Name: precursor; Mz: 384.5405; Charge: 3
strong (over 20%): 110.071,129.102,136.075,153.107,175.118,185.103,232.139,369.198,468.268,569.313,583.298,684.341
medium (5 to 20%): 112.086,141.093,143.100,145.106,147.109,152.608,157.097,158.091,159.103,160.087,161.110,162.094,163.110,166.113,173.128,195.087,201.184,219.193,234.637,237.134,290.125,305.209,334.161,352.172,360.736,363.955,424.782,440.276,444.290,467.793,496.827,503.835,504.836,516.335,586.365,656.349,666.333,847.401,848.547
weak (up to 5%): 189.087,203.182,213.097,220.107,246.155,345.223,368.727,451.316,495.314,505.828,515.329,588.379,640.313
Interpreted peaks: imm. H 110.07; imm. R-17 112.09; imm. Y 136.08; y1-17 158.09; y1 175.12; y3^2 185.10; int HG 195.09; y2 232.14; y4^2 234.64; int VH 237.13; whole tag 305.21; y6-17^2 334.16; y3-17 352.17; y3 369.20; a1 440.28; b1 468.27; y5 569.31; b2 583.30; a3 656.35; b3-18 666.33; b3 684.34
ID: [+304.2054]-YDTVHGR
Confidence: very high
Modified residues: an iTRAQ 8-plex tag on the N-terminus; Calculated mass: 1150.6038 Da; Precursor error: -3.6 ppm; Matched intensity: 62%; Bonds covered: 6 of 6; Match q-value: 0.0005; Protein match: Glyceraldehyde-3-phosphate dehydrogenase (GapC4, Q2TSX2); Organism: Phaeodactylum tricornutum; Order taken from the database: none

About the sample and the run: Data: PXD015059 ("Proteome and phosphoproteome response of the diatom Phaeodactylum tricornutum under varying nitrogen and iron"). In terms of species, the sample is from Phaeodactylum tricornutum. Recorded for this sample: material: cells. Peptides were generated by digestion with trypsin. Acquisition instrument: LTQ Orbitrap Velos.